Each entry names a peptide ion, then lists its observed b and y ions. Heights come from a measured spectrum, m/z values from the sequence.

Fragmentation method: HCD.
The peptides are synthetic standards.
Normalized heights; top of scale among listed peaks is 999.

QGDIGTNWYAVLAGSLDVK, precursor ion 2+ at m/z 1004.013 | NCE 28
147.113|130 y1
186.087|60 b2
246.181|260 y2
301.114|400 b3
361.208|150 y3
414.198|210 b4
471.220|80 b5
474.292|110 y4
561.324|130 y5
572.267|110 b6
618.346|619 y6
686.310|100 b7
689.383|719 y7
802.467|999 y8
853.959|50 y16²⁺
872.390|120 b8
901.535|500 y9
972.572|849 y10
1035.453|80 b9
1106.490|70 b10
1135.636|749 y11
1205.559|110 b11
1318.643|60 b12
1321.715|360 y12
1389.680|40 b13
1435.758|300 y13
1536.806|160 y14
1593.827|340 y15
1706.911|40 y16

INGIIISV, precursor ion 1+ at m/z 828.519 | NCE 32
205.118|90 y2
228.134|100 b2
285.156|999 b3
318.202|30 y3
398.240|919 b4
431.286|30 y4
511.324|260 b5
624.408|20 b6
711.440|10 b7

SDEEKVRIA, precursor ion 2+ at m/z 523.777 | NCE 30
203.066|820 b2
332.109|410 b3
358.227|168 y6²⁺
359.240|568 y3
422.712|558 b7²⁺
422.748|526 y7²⁺
458.309|936 y4
461.151|263 b4
479.254|431 b8²⁺
480.261|715 y8²⁺
586.404|999 y5
688.315|210 b6
715.446|883 y6
844.489|442 y7

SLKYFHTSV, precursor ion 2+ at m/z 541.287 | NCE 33
118.086|120 y1
201.123|440 b2
205.118|529 y2
306.166|140 y3
329.218|70 b3
388.708|589 b6²⁺
439.232|470 b7²⁺
441.229|460 y7²⁺
443.225|689 y4
482.748|140 b8²⁺
492.282|280 b4
497.771|120 y8²⁺
590.293|320 y5
639.350|220 b5
753.357|689 y6
776.409|430 b6
877.457|80 b7
881.452|999 y7
964.489|20 b8

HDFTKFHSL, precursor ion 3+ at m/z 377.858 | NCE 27
110.071|978 imm(H)
132.102|302 y1
219.134|416 y2
253.093|822 b2
316.182|42 y5²⁺
356.193|135 y3
366.706|31 y6²⁺
388.690|42 b6²⁺
400.162|395 b3
440.240|73 y7²⁺
457.219|999 b7²⁺
497.753|94 y8²⁺
500.735|489 b8²⁺
503.261|291 y4
629.304|62 b5
631.356|125 y5
732.404|73 y6
776.373|156 b6

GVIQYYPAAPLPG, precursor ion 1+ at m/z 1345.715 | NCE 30
173.092|999 y2
270.181|120 b3
286.176|80 y3
383.229|549 y4
398.240|140 b4
454.266|240 y5
561.303|420 b5
622.356|759 y7
724.366|260 b6
785.419|270 y8
892.456|70 b8
963.493|150 b9

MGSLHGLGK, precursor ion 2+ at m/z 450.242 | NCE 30
147.113|220 y1
189.069|200 b2
204.134|240 y2
256.153|60 y5²⁺
276.101|190 b3
312.695|50 y6²⁺
317.218|60 y3
356.211|150 y7²⁺
374.240|390 y4
377.189|10 b8²⁺
384.722|370 y8²⁺
511.299|440 y5
526.244|60 b5
583.266|50 b6
624.383|140 y6
696.350|70 b7
711.415|270 y7
753.371|70 b8
768.436|999 y8

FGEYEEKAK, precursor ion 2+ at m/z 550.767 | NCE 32
147.113|150 y1
205.097|759 b2
218.150|170 y2
334.140|400 b3
346.245|220 y3
384.200|120 y6²⁺
448.722|80 y7²⁺
475.287|290 y4
477.232|460 y8²⁺
497.203|50 b4
604.330|420 y5
626.246|30 b5
755.288|30 b6
767.393|819 y6
883.383|20 b7
896.436|400 y7
953.457|999 y8

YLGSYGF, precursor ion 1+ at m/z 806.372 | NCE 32
166.086|130 y1
223.108|669 y2
277.155|999 b2
334.176|450 b3
386.171|420 y3
421.208|290 b4
473.203|40 y4
530.225|60 y5
584.271|50 b5
643.309|50 y6

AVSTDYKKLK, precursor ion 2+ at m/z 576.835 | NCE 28
147.113|137 y1
171.113|431 b2
258.145|98 b3
260.197|78 y2
388.292|78 y3
448.266|98 y7²⁺
491.782|999 y8²⁺
503.782|20 b9²⁺
516.387|39 y4
541.316|235 y9²⁺
679.450|137 y5
794.477|157 y6
893.473|59 b8
895.525|196 y7
982.557|979 y8
1006.557|118 b9

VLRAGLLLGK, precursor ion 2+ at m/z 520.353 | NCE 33
147.113|250 y1
204.134|739 y2
305.705|20 b6²⁺
317.218|330 y3
362.247|30 b7²⁺
369.261|10 b3
430.302|70 y4
440.298|30 b4
497.319|140 b5
600.408|10 y6
610.404|619 b6
671.445|20 y7
723.488|999 b7
836.572|509 b8
893.593|250 b9

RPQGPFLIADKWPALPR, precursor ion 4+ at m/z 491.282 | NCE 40
175.119|70 y1
191.614|10 b3²⁺
254.161|70 b2
268.651|40 b5²⁺
272.172|140 y2
277.176|40 y5²⁺
328.187|40 y8³⁺
342.185|20 b6²⁺
382.220|30 b3
385.256|60 y3
398.727|40 b7²⁺
434.264|20 y7²⁺
439.241|350 b4
456.293|110 y4
491.777|10 y8²⁺
527.296|40 y9²⁺
553.346|999 y5
583.838|30 y10²⁺
640.380|10 y11²⁺
683.362|340 b6
739.425|230 y6
796.446|140 b7
867.520|40 y7
909.531|10 b8
982.547|30 y8
1053.584|30 y9
1095.595|10 b10

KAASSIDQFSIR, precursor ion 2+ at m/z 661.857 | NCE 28
175.119|125 y1
200.139|187 b2
271.176|187 b3
358.208|125 b4
375.235|62 y3
522.303|125 y4
558.325|125 b6
650.362|562 y5
673.352|250 b7
765.389|500 y6
878.473|250 y7
965.505|437 y8
1052.537|624 y9
1123.574|999 y10
1194.611|874 y11